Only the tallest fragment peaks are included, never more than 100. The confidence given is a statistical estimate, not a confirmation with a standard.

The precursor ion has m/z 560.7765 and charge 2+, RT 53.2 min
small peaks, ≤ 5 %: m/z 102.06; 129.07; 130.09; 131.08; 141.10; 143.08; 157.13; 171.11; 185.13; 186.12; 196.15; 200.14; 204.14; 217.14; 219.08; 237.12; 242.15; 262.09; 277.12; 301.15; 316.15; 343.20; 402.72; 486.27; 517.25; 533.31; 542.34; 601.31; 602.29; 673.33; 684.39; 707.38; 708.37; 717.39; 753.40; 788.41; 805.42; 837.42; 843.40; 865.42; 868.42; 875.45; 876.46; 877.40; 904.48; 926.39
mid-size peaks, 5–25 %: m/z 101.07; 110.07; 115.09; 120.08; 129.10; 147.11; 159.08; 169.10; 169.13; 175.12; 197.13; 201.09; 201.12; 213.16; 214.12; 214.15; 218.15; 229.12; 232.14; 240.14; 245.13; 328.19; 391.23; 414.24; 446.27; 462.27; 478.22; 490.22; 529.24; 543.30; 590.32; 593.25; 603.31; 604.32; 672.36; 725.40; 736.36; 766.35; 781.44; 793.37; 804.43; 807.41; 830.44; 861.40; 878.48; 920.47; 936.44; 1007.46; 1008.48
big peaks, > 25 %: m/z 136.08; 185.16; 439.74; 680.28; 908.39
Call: IVDLSDESSR (0.99)
Mods: none; Elemental formula: C45H77N13O20; Calculated mass: 1119.5408 Da; Precursor error: -2.1 ppm; Bonds covered: 7 of 9; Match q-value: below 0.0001; Residues whose order the peaks leave open: E7-S9
Marked peaks: 102.06 immonium E | 175.12 y1+ | 185.16 a2+ | 213.16 b2+ | 328.19 b3+ | 478.22 y4+ | 593.25 y5+ | 680.28 y6+ | 793.37 y7+ | 908.39 y8+ | 1007.46 y9+

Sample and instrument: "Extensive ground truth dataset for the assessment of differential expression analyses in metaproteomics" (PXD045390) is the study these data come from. Proteins were cut into peptides with trypsin. Fragmentation: HCD; instrument: Orbitrap Exploris 480.